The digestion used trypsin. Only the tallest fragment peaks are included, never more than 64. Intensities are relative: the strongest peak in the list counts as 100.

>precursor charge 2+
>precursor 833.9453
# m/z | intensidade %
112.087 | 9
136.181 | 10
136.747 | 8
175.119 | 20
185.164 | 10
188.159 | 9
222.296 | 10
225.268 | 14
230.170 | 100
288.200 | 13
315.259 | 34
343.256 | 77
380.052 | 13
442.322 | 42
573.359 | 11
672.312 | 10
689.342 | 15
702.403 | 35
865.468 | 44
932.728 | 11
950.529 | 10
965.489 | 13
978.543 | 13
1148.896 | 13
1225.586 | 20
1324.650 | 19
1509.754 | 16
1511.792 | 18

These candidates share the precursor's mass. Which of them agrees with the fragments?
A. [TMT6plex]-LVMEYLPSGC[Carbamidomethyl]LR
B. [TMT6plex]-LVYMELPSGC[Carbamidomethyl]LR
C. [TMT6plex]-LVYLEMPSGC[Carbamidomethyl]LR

[TMT6plex]-LVMEYLPSGC[Carbamidomethyl]LR, listed as A.

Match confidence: confident, 99%
Assignments:
- y1 +R, 175.119
- y2 +L, 288.200
- y6, 689.342
- y8 +YL, 965.489
- y10 +ME, 1225.586
- y11 +V, 1324.650
- b1 +[TMT6plex]-L, 343.256
- b2 +V, 442.322
- b3 +M, 573.359
- b4 +E, 702.403
- b5 +Y, 865.468
- b6 +L, 978.543
- y6-NH3, 672.312
- a1, 315.259
- Imm-R-NH3, 112.087
- intact tag, 230.170